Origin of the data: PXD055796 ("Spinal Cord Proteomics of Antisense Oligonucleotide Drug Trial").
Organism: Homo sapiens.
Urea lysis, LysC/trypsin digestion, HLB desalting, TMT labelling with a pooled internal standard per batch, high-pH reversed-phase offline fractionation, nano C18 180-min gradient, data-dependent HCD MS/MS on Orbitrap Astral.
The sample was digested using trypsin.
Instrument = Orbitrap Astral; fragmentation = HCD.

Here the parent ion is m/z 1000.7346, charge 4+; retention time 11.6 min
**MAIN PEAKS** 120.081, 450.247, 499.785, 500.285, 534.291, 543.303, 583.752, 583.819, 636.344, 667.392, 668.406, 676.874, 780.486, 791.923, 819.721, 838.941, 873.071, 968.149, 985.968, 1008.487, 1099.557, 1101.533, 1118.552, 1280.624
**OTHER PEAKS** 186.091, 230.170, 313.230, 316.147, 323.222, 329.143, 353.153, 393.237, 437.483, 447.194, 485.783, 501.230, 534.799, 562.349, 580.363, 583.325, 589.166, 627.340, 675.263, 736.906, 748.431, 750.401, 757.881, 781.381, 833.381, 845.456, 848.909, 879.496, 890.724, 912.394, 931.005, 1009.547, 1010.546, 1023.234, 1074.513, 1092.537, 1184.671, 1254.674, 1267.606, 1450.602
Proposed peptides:
1. [+304.2071]-SVVGHDVSVSVETQGDDWDTDPDFVNDISEK[+304.2071] (confidence 90%)
Elemental formula: C160[13C]14H265N39[15N]4O64 | Calculated mass: 3998.9155 Da | Explained intensity: 46% | Backbone bonds with an ion: 12 of 30 | Protein: Hematopoietic lineage cell-specific protein (HCLS1, P14317) | Neutral mass: 3998.909 Da | Residues whose order the peaks leave open: S1-D6, V11-E12, T13-D17, D19-V25, N26-D27, E30-K31
Peak assignments: imm. F 120.081, int(VND) 329.143, b6^2 450.247, b7^2 499.785, b7^2 iso1 500.285, b8-H2O^2 534.291, b8^2 543.303, y2-H2O 562.349, y2 580.363, b9-H2O^2 583.819, b10-H2O^2 627.340, b10^2 636.344, y3 667.392, b11-H2O^2 676.874, b12^2 750.401, y4 780.486, b13-H2O^2 791.923, b17^2 1008.487, y6 1009.547, y6 iso1 1010.546, b18-H2O^2 1092.537, b18^2 1101.533, b9 1184.671